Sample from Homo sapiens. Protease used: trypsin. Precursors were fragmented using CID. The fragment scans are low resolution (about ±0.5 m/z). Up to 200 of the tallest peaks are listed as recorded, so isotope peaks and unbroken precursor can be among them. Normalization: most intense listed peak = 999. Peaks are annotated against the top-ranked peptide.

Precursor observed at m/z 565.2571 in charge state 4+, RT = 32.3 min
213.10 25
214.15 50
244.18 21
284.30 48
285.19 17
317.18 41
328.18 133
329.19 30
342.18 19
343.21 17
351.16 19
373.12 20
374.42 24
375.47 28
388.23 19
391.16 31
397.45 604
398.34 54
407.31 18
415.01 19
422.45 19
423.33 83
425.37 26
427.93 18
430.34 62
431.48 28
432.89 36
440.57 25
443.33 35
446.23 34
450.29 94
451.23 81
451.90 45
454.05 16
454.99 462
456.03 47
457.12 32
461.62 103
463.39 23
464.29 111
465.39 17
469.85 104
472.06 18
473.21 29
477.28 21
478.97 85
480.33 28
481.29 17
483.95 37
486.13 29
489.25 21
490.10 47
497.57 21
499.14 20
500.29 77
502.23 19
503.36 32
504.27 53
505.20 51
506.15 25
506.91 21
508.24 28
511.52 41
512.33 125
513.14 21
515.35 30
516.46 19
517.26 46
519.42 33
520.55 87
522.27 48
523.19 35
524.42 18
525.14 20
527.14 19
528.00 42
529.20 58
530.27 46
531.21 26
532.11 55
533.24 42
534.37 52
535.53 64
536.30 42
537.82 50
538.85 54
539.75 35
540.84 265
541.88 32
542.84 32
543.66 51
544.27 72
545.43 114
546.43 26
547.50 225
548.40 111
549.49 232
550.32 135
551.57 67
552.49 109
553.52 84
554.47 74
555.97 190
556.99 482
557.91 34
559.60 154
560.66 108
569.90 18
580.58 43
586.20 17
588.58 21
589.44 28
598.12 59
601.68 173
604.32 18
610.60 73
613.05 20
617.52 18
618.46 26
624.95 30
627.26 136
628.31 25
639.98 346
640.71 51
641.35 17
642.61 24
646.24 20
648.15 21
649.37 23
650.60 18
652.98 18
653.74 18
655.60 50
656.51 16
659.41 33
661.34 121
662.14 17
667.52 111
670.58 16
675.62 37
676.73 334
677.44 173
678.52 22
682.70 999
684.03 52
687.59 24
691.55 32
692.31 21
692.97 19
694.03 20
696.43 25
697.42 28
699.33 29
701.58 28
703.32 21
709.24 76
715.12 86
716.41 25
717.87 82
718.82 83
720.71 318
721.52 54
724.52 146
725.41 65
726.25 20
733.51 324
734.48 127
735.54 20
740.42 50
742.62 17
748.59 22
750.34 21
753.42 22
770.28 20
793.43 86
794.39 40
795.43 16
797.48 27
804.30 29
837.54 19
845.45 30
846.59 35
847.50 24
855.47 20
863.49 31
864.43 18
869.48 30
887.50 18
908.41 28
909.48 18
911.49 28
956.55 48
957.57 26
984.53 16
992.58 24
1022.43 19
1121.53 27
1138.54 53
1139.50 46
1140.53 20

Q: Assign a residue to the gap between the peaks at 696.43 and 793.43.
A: Spacing 97.00 -> proline (P), residue mass 97.05.

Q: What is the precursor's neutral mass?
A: 2256.999 Da; that is (m/z − 1.00728) times 4.

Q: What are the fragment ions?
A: 317.18 is y3; 430.34 is y4; 696.43 is y6; 793.43 is y7; 397.45 is y7++; 908.41 is y8; 454.99 is y8++; 512.33 is y9++; 450.29 is y12+++; 639.98 is y16+++; 682.70 is y17+++; 720.71 is y18+++; 214.15 is b2; 520.55 is b8++; 1138.54 is b9; 733.51 is b12++; 724.52 is b12-H2O++; 552.49 is y14+++ or y10-NH3++; 794.39 is y7 iso1; 909.48 is y8 iso1; 1139.50 is b9 iso1

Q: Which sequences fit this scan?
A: VNQDM[Oxidation]C[Carbamidomethyl]M[Oxidation]KVPDDPEHLAAR
Chance of being right: 0.99

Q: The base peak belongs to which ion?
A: The ion y17+++ gives the peak at m/z 682.70; it corresponds to the last 17 residues (QDMCMKVPDDPEHLAAR), charge 3+.